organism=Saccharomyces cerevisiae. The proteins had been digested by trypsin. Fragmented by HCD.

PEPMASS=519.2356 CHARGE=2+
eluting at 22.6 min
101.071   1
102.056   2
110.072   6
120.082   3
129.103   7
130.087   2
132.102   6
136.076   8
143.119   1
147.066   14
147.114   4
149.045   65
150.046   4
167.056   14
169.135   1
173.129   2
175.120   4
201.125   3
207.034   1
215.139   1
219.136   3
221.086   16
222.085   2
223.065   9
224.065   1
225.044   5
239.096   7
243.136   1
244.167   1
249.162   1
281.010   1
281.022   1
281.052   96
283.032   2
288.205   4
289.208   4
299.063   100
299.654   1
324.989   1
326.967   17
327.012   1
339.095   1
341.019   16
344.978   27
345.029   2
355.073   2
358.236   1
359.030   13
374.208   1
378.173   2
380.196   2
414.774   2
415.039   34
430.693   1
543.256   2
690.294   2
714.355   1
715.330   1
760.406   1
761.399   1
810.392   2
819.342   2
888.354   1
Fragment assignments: [(136.076, "imm(Y)"), (110.072, "imm(H)"), (132.102, "y1"), (219.136, "y2"), (201.125, "y2-H2O"), (819.342, "b6"), (380.196, "b3"), (690.294, "b5"), (102.056, "imm(E)"), (543.256, "b4"), (215.139, "a2"), (888.354, "b7-H2O"), (243.136, "b2")]
Best candidate: IEHYM[Oxidation]ESI - 90%
Precursor error: +3.0 ppm
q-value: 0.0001
From protein: MIOREX complex component 12 (MRX12, P47084)
Residues: 512-519
Protein's organism: Saccharomyces cerevisiae
Residues whose order the peaks leave open: I1-E2